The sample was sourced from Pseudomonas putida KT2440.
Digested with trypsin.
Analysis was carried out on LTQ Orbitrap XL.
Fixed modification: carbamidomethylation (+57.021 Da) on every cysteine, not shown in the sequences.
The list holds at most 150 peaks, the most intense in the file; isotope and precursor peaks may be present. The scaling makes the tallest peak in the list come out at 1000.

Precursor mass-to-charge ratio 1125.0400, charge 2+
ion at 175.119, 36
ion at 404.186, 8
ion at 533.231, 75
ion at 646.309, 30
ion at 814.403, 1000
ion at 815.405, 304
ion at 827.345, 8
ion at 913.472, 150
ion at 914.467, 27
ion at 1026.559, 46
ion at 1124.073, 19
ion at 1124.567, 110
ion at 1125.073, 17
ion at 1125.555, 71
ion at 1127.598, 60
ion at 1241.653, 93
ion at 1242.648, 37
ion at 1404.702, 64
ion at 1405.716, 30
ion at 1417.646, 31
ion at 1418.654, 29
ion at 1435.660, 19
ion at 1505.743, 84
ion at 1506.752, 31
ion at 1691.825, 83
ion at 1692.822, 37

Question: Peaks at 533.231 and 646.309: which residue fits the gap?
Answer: Gap 113.078: leucine or isoleucine (L/I), residue mass 113.084.

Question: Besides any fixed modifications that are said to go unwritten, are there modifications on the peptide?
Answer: The answer is no.

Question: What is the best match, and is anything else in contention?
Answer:
1. SIGDGQGETYNTLVPAIENDR 99%

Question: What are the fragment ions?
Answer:
m/z 175.12: y1+
m/z 404.19: y3+
m/z 533.23: y4+
m/z 646.31: y5+
m/z 814.40: y7+
m/z 815.41: y7+ M+1
m/z 827.35: b9-H2O+
m/z 913.47: y8+
m/z 1026.56: y9+
m/z 1127.60: y10+
m/z 1241.65: y11+
m/z 1242.65: y11+ M+1
m/z 1404.70: y12+
m/z 1405.72: y12+ M+1
m/z 1417.65: b14-H2O+
m/z 1418.65: b14-H2O+ M+1
m/z 1435.66: b14+
m/z 1505.74: y13+
m/z 1506.75: y13+ M+1
m/z 1691.83: y15+
m/z 1692.82: y15+ M+1

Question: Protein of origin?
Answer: Outer membrane protein assembly factor BamB (bamB, Q88PJ4), residues 48 to 68.

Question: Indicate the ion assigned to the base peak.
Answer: The peak at m/z 814.403 is assigned to y7+, which represents the last 7 residues (PAIENDR), charge 1+.

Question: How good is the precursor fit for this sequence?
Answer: The error is +2.1 ppm, given a calculated m/z of 1125.0377.